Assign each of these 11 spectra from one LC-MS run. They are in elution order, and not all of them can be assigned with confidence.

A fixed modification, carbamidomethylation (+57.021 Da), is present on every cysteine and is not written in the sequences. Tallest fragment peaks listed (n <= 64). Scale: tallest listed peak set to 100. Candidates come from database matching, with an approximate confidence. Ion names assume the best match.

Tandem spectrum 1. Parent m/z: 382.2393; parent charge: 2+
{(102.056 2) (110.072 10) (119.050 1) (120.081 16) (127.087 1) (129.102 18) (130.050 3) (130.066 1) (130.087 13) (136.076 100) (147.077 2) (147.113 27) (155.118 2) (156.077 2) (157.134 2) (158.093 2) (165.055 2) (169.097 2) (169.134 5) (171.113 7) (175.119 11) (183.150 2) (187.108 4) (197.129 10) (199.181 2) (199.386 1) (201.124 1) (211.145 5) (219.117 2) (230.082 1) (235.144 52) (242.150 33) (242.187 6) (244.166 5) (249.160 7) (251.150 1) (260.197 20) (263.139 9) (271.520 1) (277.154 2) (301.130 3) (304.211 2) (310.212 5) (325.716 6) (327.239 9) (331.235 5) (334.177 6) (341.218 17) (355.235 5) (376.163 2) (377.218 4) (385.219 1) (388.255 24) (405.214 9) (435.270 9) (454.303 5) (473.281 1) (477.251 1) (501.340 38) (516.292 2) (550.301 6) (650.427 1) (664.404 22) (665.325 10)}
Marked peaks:
mz,ion
129.10,y1-H2O+
130.09,y1-NH3+
136.08,Y immonium
147.11,y1+
171.11,internal LG
235.14,a2+
242.15,internal LGA
242.19,y2-H2O+
249.16,internal YL-CO
260.20,y2+
263.14,b2+
277.15,internal YL
331.24,y3+
334.18,internal YLG
355.24,internal LGAL
388.26,y4+
405.21,internal YLGA
501.34,y5+
664.40,y6+
Candidate sequences:
1. VYLGALK: 0.95
Error: +0.1 ppm | Neutral mass: 762.464 Da | Order not shown by the fragments: none

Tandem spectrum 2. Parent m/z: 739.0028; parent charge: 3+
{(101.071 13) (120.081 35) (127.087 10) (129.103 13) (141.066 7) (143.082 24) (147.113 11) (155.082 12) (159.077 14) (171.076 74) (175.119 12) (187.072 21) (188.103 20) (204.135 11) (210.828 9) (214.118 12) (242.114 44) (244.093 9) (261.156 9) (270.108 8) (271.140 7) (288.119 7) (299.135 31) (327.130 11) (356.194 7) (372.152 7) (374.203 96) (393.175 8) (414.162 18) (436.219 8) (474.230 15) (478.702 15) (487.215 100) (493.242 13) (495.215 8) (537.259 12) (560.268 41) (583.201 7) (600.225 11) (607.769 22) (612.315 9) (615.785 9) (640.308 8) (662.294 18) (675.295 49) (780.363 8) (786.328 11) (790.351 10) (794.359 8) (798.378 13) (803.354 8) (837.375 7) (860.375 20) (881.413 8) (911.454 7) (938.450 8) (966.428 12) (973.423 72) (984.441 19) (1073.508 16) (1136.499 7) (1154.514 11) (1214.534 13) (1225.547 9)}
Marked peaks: no assignments
Candidate sequences: unidentified
Neutral mass: 2213.987 Da

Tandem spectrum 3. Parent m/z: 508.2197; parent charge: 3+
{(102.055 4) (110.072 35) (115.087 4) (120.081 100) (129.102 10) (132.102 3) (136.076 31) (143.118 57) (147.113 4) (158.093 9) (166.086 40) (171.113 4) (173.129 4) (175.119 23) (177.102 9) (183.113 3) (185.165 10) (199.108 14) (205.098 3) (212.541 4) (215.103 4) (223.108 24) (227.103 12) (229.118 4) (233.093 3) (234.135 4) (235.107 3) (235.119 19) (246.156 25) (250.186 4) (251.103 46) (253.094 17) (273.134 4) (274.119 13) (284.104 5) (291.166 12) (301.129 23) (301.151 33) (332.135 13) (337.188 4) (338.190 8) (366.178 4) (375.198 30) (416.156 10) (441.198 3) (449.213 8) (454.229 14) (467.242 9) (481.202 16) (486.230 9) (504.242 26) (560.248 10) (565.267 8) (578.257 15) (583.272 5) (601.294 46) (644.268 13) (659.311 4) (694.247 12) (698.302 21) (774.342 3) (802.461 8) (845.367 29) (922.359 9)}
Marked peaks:
mz,ion
102.06,E immonium
110.07,H immonium
136.08,Y immonium
158.09,y1-NH3+
175.12,y1+
246.16,y2+
251.10,a2+
301.15,y5++
366.18,internal HDL
375.20,y3+
416.16,internal YHD
441.20,internal DLDP
481.20,internal HDLD
486.23,y4-H2O+
504.24,y4+
601.29,y5+
694.25,b5+
922.36,b7+
Candidate sequences:
1. DYYHDLDPEEAR: 0.98
Error: +0.0 ppm | Neutral mass: 1521.637 Da | Order not shown by the fragments: D1-D5, L6-D7
Likely also present: GLFDEYGSK (2+, m/z 508.24): y1+ 147.11, b2+ 171.11, y3+ 291.17, y4+ 454.23, y5+ 583.27, y6+ 698.30, y7+ 845.37

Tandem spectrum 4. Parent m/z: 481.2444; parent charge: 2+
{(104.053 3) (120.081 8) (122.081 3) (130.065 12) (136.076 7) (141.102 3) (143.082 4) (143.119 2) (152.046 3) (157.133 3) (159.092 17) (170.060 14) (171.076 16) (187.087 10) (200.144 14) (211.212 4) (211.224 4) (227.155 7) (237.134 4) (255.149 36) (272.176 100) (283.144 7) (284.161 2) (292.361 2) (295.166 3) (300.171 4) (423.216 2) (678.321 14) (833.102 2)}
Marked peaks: no assignments
Candidate sequences: no confident match
Neutral mass: 960.474 Da

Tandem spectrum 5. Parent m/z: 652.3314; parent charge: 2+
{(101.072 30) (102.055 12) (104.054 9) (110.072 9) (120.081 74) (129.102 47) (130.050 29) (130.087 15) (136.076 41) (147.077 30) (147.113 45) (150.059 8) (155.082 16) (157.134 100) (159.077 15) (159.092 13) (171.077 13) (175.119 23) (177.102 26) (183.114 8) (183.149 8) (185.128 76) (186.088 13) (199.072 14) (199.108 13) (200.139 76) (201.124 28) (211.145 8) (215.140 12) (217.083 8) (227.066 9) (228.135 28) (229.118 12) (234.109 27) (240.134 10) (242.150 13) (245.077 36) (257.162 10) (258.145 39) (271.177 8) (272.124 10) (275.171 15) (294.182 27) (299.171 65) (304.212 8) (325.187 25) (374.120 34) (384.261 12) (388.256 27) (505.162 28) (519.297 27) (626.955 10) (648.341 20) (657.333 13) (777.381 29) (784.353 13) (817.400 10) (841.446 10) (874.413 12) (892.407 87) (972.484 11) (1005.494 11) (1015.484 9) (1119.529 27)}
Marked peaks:
mz,ion
101.07,Q immonium
102.06,E immonium
104.05,M immonium
129.10,y1-H2O+
130.09,y1-NH3+
147.11,y1+
157.13,a2+
185.13,b2+
257.16,y2-H2O+
258.15,y2-NH3+
271.18,a3+
275.17,y2+
299.17,b3+
374.12,internal DEE
388.26,y3+
505.16,internal DEEM
519.30,y4+
648.34,y5+
777.38,y6+
892.41,y7+
1005.49,y8+
1119.53,y9+
Candidate sequences:
1. LANIDEEMLQK: 0.99
Error: -0.5 ppm | Neutral mass: 1302.648 Da | Order not shown by the fragments: L1-A2

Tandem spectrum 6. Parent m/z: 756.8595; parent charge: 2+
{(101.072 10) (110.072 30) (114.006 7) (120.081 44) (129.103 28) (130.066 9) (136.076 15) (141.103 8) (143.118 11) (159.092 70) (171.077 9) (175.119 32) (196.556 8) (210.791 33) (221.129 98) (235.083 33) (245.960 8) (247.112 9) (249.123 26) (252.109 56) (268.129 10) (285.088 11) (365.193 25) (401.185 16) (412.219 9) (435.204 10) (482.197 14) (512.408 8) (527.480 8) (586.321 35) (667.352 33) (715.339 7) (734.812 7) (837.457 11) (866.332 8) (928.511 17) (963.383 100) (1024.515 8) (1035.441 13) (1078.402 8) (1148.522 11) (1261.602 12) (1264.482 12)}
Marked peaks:
mz,ion
110.07,H immonium
175.12,y1+
235.08,b2-NH3+
252.11,b2+
365.19,b3+
435.20,y3+
1035.44,y8+
1148.52,y9+
1261.60,y10+
Candidate sequences:
1. NHLIEEINDEMR: 0.90
Error: +0.4 ppm | Neutral mass: 1511.704 Da | Order not shown by the fragments: N1-H2, E5-D9, E10-M11

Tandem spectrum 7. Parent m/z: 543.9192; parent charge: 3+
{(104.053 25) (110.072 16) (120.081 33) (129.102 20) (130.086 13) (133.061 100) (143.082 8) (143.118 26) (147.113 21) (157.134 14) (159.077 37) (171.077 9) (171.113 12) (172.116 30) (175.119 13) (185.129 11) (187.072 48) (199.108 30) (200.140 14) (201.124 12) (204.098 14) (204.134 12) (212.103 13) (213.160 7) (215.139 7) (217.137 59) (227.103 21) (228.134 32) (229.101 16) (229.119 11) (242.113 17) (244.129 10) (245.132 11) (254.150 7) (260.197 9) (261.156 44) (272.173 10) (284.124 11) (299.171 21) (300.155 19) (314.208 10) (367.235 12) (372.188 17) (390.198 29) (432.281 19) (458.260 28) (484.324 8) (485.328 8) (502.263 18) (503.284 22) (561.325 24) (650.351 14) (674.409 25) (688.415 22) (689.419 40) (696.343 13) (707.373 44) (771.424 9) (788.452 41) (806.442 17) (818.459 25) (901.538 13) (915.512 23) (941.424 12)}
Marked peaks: no assignments
Candidate sequences: not identified
Neutral mass: 1628.736 Da
Several fragments fit a peptide of similar m/z: DALNIETAIK (2+, m/z 544.30): y1+ 147.11, b2+ 187.07, y2+ 260.20, b3+ 300.16, y4+ 432.28, y5+ 561.33, y6+ 674.41, y7+ 788.45, y8+ 901.54

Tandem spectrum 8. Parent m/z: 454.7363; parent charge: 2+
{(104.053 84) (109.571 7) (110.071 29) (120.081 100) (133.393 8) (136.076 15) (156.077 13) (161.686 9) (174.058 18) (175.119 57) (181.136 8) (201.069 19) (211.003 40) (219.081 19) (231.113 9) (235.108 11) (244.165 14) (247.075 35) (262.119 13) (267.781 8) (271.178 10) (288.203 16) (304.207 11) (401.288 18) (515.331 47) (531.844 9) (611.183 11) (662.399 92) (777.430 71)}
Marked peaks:
mz,ion
104.05,M immonium
120.08,F immonium
175.12,y1+
219.08,a2+
247.08,b2+
515.33,y4+
662.40,y5+
777.43,y6+
Candidate sequences:
1. MDFLLNR: 0.75
2. something unlisted: 0.25
Neutral mass: 907.458 Da

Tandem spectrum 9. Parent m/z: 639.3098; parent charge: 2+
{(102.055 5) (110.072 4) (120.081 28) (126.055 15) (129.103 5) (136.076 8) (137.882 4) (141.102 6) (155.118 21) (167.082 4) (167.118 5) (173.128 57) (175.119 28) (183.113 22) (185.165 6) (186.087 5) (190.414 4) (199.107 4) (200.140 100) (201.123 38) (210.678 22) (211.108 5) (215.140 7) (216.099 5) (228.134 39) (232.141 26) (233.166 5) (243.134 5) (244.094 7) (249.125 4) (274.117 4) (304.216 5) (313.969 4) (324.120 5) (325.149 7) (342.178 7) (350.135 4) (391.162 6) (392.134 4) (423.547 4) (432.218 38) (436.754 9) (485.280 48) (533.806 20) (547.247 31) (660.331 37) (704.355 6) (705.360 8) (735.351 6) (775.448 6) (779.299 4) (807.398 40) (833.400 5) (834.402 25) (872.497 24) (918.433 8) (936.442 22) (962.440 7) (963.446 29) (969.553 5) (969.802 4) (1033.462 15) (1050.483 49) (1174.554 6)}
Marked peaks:
mz,ion
102.06,E immonium
120.08,F immonium
175.12,y1+
200.14,a2+
211.11,b2-NH3+
216.10,internal NE-CO
228.13,b2+
232.14,y2+
244.09,internal NE
325.15,b3-NH3+
342.18,b3+
391.16,internal NEF
432.22,y4+
547.25,y5+
660.33,y6+
807.40,y7+
918.43,y8-H2O+
936.44,y8+
1033.46,y9-NH3+
1050.48,y9+
Candidate sequences:
1. NLNEFLDAEGR: 0.99
Error: +0.2 ppm | Neutral mass: 1276.605 Da | Order not shown by the fragments: N1-L2, A8-E9

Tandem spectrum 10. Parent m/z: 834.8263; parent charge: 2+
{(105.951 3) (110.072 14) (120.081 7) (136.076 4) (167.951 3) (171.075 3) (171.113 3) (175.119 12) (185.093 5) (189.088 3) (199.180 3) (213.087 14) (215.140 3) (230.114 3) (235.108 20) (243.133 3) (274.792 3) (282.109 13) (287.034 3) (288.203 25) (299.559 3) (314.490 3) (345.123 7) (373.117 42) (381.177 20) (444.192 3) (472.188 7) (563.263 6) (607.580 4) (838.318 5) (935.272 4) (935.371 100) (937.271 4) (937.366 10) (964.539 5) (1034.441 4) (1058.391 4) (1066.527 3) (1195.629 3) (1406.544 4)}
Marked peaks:
mz,ion
120.08,F immonium
175.12,y1+
185.09,internal PD-CO
213.09,internal PD
235.11,a2+
288.20,y2+
373.12,internal PDC
472.19,internal PDCV
563.26,y4+
838.32,y6+
935.37,y7+
1034.44,y8+
1406.54,y11+
Candidate sequences:
1. DFPDCVPCDCDLR: 0.99
Error: +0.1 ppm | Neutral mass: 1667.638 Da | Order not shown by the fragments: D1-F2, P3-C5, C8-D9, C10-D11

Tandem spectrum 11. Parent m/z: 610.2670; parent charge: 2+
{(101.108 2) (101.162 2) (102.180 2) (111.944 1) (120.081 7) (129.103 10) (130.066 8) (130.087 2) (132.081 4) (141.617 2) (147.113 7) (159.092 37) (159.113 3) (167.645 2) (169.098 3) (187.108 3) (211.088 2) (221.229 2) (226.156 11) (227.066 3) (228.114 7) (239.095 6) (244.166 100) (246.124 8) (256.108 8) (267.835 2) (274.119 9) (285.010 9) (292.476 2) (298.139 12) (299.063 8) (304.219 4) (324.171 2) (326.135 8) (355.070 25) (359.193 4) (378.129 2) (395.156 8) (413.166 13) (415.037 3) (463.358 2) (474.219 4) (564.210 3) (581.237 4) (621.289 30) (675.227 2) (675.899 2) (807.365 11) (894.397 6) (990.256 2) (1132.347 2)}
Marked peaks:
mz,ion
101.11,K immonium
120.08,F immonium
129.10,y1-H2O+
130.09,y1-NH3+
147.11,y1+
159.09,W immonium
159.11,internal VS-CO
169.10,internal VS-H2O
187.11,internal VS
226.16,y2-H2O+
227.07,b2+
244.17,y2+
246.12,internal SW-CO
256.11,internal SW-H2O
274.12,internal SW
298.14,a3+
326.14,b3+
359.19,y3+
378.13,internal FDD
395.16,b4-H2O+
413.17,b4+
474.22,y4+
564.21,internal WFDD
581.24,b5-H2O+
621.29,y5+
807.37,y6+
894.40,y7+
Candidate sequences:
1. [-17.0265]-QDVSWFDDPK: 0.99
Error: +0.1 ppm | Neutral mass: 1218.519 Da | Order not shown by the fragments: Q1-D2

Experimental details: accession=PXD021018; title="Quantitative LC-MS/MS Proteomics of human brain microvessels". Species: Homo sapiens. The sample: material: brain microvessels; extract: tryptic peptides (FASP). Digest: trypsin. Precursors were fragmented using HCD; instrument: Q Exactive HF.